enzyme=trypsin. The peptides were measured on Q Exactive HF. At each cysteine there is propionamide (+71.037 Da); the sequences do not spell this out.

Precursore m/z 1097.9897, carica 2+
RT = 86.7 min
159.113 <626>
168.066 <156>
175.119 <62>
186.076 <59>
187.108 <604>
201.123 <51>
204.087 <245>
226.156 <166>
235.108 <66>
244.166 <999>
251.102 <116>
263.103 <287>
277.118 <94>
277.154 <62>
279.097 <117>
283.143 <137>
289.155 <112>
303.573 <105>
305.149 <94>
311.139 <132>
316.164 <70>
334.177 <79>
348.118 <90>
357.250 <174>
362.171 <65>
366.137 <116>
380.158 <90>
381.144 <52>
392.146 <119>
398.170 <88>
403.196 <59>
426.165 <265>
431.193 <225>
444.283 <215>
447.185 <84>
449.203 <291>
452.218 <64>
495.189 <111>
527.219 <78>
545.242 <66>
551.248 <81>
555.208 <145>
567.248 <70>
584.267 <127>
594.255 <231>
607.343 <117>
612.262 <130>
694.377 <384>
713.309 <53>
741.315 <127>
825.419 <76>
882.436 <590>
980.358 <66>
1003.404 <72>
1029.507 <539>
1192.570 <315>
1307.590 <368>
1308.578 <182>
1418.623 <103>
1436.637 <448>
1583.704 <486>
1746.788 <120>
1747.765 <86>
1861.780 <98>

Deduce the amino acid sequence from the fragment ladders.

The precursor is at m/z 1097.9897, its charge is 2+, and its neutral mass is 2193.965 Da.

Stepping through the y ions from the C-terminus, beginning from water plus a proton (19.018):
y2 244.166: +225.148 = tentatively K + P, order unknown
y3 357.250: +113.084 = L/I
y4 444.283: +87.033 = S
y5 607.343: +163.060 = Y
y6 694.377: +87.034 = S
y7 825.419: +131.042 = M
y8 882.436: +57.017 = G
y9 1029.507: +147.071 = F
y10 1192.570: +163.063 = Y
y11 1307.590: +115.020 = D
y12 1436.637: +129.047 = E
y13 1583.704: +147.067 = F
y15 1861.780: +278.076 = tentatively D + Y, or M + M(+15.99), order unknown
Gap between the last y ion and the whole peptide (MH+): 333.19 = a gap, not read here

b series from the N-terminal end, starting value H+ (1.007):
b2 187.108: +186.101 = tentatively S + V, order unknown
b3 334.177: +147.069 = F
b4 449.203: +115.026 = D
b5 612.262: +163.059 = Y
b 1003.404: +391.142 = a gap, not read here

These steps get as far as [186.101 Da]FDYFEDYFGMSYSL[225.148 Da], leaving the gaps open. I and L are not distinguished.

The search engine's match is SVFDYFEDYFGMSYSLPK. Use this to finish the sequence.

186.101: SV, 186.100 by calculation
225.148: PK, 225.148 by calculation
Whole peptide: calculated 2193.961 Da, measured 2193.965.

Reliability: firm, 99%
Ion assignments: 244.166 y(2)+, 357.250 y(3)+, 444.283 y(4)+, 607.343 y(5)+, 694.377 y(6)+, 825.419 y(7)+, 882.436 y(8)+, 1029.507 y(9)+, 1192.570 y(10)+, 1307.590 y(11)+, 1436.637 y(12)+, 1583.704 y(13)+, 1746.788 y(14)+, 1861.780 y(15)+, 187.108 b(2)+, 334.177 b(3)+, 449.203 b(4)+, 612.262 b(5)+, 1003.404 b(8)+, 226.156 y(2)-H2O+, 1418.623 y(12)-H2O+, 316.164 b(3)-H2O+, 431.193 b(4)-H2O+, 594.255 b(5)-H2O+, 741.315 b(6)-H2O+, 159.113 a(2)+, 584.267 a(5)+, 201.123 SL internal, 235.108 FD-CO internal, 251.102 SY internal, 263.103 FD internal, 277.118 FE internal, 279.097 DY internal, 283.143 YF-CO internal, 311.139 YF internal, 362.171 VFD internal, 392.146 FED internal, 426.165 FDY internal, 555.208 DYFE internal